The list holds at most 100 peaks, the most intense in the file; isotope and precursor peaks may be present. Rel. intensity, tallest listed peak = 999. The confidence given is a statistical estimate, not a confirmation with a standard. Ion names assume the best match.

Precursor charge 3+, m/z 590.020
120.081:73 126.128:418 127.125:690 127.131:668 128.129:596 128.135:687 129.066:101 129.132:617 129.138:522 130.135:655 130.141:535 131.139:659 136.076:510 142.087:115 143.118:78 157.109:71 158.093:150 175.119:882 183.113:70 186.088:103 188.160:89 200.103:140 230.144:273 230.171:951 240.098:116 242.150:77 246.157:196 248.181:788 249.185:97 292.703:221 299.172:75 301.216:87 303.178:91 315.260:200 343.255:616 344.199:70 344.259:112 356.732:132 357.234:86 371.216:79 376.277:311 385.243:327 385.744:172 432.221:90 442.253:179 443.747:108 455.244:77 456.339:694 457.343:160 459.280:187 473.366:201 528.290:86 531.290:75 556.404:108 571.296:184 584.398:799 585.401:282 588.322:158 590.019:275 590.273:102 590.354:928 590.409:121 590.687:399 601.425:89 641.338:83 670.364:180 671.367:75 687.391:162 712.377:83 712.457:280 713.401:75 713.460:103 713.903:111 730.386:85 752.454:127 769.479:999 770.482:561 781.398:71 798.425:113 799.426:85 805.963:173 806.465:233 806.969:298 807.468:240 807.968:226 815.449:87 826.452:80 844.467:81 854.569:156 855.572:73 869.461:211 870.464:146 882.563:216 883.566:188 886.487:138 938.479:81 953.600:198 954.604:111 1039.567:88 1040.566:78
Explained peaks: 175.119: y1; 459.280: y4; 230.144: y4++; 588.322: y5; 687.391: y6; 344.199: y6++; 815.449: y7; 886.487: y8; 443.747: y8++; 713.401: y13++; 343.255: b1; 456.339: b2; 584.398: b3; 712.457: b4; 769.479: b5; 882.563: b6; 953.600: b7; 157.109: y1-H2O; 158.093: y1-NH3; 371.216: y3-NH3; 442.253: y4-NH3; 571.296: y5-NH3; 670.364: y6-NH3; 798.425: y7-NH3; 869.461: y8-NH3; 1039.567: y10-NH3; 752.454: b5-NH3; 315.260: a1; 556.404: a3; 854.569: a6; 590.019: parent+++; 129.066: int AG; 186.088: int QG; 200.103: int AQ; 242.150: int LQ; 299.172: int QGL; 230.171: whole tag; 126.128: tag reporter; 127.125: tag reporter; 127.131: tag reporter; 128.129: tag reporter; 128.135: tag reporter; 129.132: tag reporter; 129.138: tag reporter; 130.135: tag reporter; 130.141: tag reporter; 131.139: tag reporter; 344.259: b1 iso1; 457.343: b2 iso1; 585.401: b3 iso1; 671.367: y6-NH3 iso1; 713.460: b4 iso1; 713.903: y13++ iso1; 770.482: b5 iso1; 799.426: y7-NH3 iso1; 855.572: a6 iso1; 870.464: y8-NH3 iso1; 883.566: b6 iso1; 954.604: b7 iso1; 1040.566: y10-NH3 iso1
Call: [TMT6plex]-LLQQGLAQVEAGRR
Assignment confidence: 0.99
Mods: a TMT 6/10/11-plex tag on the N-terminus
Share of listed intensity explained: 70%
Backbone bonds with an ion: 11 of 13
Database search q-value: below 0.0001
From protein: Neurosecretory protein VGF (Vgf, Q0VGU4)
Precursor neutral mass: 1767.038 Da
Order not fixed by the main ion series: A11-R13

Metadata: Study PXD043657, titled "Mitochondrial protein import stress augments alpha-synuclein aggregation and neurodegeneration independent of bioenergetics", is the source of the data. Organism of origin: Mus musculus. Conditions of this sample: material: spinal cord, Triton X-100 insoluble fraction; extract: 0.5% Triton X-100 insoluble fraction. Cleaved with trypsin. Measurements were performed with Orbitrap Fusion Lumos as the instrument.